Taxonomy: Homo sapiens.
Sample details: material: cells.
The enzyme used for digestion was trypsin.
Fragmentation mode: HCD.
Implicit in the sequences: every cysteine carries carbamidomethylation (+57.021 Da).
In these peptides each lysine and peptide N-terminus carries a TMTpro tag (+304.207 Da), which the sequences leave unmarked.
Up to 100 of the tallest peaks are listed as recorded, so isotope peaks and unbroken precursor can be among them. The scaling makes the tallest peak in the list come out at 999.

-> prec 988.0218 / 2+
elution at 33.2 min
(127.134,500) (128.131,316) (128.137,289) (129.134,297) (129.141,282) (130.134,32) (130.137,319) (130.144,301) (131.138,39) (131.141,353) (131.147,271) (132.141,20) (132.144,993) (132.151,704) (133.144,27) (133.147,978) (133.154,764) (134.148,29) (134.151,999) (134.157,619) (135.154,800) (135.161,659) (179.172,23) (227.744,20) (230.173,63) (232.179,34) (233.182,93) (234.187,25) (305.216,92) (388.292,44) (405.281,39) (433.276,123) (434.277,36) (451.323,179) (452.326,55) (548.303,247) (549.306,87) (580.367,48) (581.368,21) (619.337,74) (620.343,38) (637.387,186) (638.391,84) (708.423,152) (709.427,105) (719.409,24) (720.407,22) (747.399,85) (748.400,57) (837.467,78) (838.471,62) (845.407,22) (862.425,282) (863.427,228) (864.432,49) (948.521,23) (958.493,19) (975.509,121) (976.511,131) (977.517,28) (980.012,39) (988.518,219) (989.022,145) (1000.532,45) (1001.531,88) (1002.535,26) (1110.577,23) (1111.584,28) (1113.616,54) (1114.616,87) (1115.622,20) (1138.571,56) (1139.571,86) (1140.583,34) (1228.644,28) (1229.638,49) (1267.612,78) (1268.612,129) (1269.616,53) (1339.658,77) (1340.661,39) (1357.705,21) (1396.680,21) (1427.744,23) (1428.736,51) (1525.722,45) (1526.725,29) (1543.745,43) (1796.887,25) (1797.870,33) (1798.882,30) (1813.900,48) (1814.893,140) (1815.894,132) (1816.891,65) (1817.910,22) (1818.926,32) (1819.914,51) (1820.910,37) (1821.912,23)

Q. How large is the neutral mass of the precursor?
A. 1974.029 Da, obtained as 2 × (m/z − 1.00728).

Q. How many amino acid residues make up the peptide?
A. 12 amino acid residues.

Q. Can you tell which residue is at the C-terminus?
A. It is lysine (K).

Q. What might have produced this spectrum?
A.
  QDAQDLYEAGEK (confident)

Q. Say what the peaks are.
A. 134.15 is tag reporter, 132.14 is tag reporter, 133.15 is tag reporter, 135.15 is tag reporter, 133.15 is tag reporter, 132.15 is tag reporter, 135.16 is tag reporter, 134.16 is tag reporter, 127.13 is tag reporter, 131.14 is tag reporter, 130.14 is tag reporter, 128.13 is tag reporter, 130.14 is tag reporter, 129.13 is tag reporter, 128.14 is tag reporter, 129.14 is tag reporter, 862.43 is b5, 131.15 is tag reporter, 548.30 is b2, 863.43 is b5 isotope, 637.39 is y3, 451.32 is y1, 708.42 is y4, 976.51 is b6 isotope, 433.28 is b1, 975.51 is b6, 709.43 is y4 isotope, 305.22 is intact tag, 549.31 is b2 isotope, 747.40 is b4, 638.39 is y3 isotope, 837.47 is y5, 1267.61 is b8, 619.34 is b3, 838.47 is y5 isotope, 748.40 is b4 isotope, 1138.57 is b7, 452.33 is y1 isotope, 1113.62 is y7, 864.43 is b5 2nd isotope, 580.37 is y2, 1000.53 is y6, 1525.72 is y11-NH3, 131.14 is tag reporter, 405.28 is a1, 620.34 is b3 isotope, 434.28 is b1 isotope, 130.13 is tag reporter, 1526.73 is y11-NH3 isotope, 134.15 is tag reporter, 1228.64 is y8, 977.52 is b6 2nd isotope, 1111.58 is a7 isotope, 133.14 is tag reporter, 719.41 is a4, 1110.58 is a7, 1427.74 is y10, 720.41 is a4 isotope, 845.41 is b5-NH3, 581.37 is y2 isotope, 132.14 is tag reporter, 958.49 is b6-NH3

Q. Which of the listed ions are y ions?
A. y1, y2, y3, y4, y5, y6, y7, y8 and y10.

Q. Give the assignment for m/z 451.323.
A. You are looking at y1 at m/z 451.323, which corresponds to the last residue (K), charge 1+.

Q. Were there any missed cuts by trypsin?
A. Missed sites: 0.

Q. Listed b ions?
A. b1, b2, b3, b4, b5, b6, b7 and b8.